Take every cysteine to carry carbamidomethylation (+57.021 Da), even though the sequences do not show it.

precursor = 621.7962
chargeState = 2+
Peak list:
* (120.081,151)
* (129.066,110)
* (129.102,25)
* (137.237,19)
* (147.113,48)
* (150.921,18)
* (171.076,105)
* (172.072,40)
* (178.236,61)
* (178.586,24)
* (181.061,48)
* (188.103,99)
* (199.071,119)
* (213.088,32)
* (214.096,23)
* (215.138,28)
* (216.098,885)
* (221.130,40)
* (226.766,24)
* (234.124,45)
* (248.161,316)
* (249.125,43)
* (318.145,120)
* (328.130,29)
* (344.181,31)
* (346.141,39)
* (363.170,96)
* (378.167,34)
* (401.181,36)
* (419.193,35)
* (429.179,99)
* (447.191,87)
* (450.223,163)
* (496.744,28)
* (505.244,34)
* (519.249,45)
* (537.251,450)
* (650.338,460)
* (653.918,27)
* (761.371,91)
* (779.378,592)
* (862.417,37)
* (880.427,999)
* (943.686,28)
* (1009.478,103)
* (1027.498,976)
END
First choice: TNFTELSSDTK
Est. probability: 99%
Mods: none
Calculated monoisotopic mass: 1241.5776 Da
Share of listed intensity explained: 85%
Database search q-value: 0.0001
Protein's organism: Trichoplusia ni
Residues the ladder does not order: T1-N2, S8-D9
Marked peaks: 880.427 [y8] | 1027.498 [y9] | 216.098 [b2] | 779.378 [y7] | 650.338 [y6] | 537.251 [y5] | 248.161 [y2] | 450.223 [y4] | 120.081 [imm. F] | 199.071 [b2-NH3] | 1009.478 [y9-H2O] | 188.103 [a2] | 363.170 [b3] | 761.371 [y7-H2O] | 447.191 [b4-NH3] | 147.113 [y1] | 249.125 [int(FT)] | 221.130 [int(FT-CO)] | 346.141 [b3-NH3] | 862.417 [y8-H2O] | 505.244 [y9-H2O++] | 378.167 [int(FTE)] | 344.181 [int(TEL)] | 129.102 [y1-H2O]

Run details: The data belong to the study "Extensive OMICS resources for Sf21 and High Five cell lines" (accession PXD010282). The study covers Spodoptera frugiperda and Trichoplusia ni. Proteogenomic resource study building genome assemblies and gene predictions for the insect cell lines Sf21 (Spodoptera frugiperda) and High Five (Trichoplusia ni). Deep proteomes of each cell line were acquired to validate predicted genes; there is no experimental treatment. Recorded for this sample: strain: High Five; material: cells; extract: tryptic peptides, high pH reversed-phase prefractionated; method: MaxQuant Andromeda peak list, HCD FTMS. Digested with trypsin. Peaks come from MaxQuant's processed lists, in which most multiply charged fragments are given as 1+.